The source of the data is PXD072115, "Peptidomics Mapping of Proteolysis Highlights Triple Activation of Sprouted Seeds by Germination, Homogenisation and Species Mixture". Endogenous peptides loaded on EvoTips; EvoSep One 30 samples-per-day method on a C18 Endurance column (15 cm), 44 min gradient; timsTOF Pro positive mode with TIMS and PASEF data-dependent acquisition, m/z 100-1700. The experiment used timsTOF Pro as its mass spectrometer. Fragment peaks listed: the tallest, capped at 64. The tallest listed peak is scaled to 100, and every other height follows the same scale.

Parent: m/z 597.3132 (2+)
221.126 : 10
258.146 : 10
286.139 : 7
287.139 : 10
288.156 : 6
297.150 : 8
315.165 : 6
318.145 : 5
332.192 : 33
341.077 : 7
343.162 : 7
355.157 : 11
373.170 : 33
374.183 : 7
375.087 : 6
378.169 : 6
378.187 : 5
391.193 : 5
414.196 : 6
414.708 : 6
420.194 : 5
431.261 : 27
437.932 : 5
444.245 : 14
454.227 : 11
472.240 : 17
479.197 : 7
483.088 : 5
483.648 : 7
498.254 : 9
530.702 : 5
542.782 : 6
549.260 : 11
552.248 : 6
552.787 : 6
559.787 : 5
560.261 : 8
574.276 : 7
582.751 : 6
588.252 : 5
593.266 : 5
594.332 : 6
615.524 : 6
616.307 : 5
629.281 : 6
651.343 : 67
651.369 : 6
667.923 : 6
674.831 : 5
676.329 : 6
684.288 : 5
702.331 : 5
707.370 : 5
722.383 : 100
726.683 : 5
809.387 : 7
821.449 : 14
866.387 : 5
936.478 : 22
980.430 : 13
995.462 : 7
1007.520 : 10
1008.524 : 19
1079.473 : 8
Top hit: SVADVAGYVGQK
Assignment confidence: 99%
Theoretical neutral mass: 1192.6088 Da
Precursor error: +2.5 ppm
Explained intensity: 56%
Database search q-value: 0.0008
Organism: Cicer arietinum
Termini: one end was not made by the enzyme
Order not shown by the fragments: S1-V2, G10-K12
Ions assigned:
258.146: b(3)+
286.139: int VAD
315.165: y(3)-NH3+
332.192: y(3)+
343.162: int DVAG
355.157: b(4)-H2O+
373.170: b(4)+
431.261: y(4)+
444.245: a(5)+
454.227: b(5)-H2O+
472.240: b(5)+
594.332: y(5)+
651.343: y(6)+
722.383: y(7)+
821.449: y(8)+
936.478: y(9)+
1007.520: y(10)+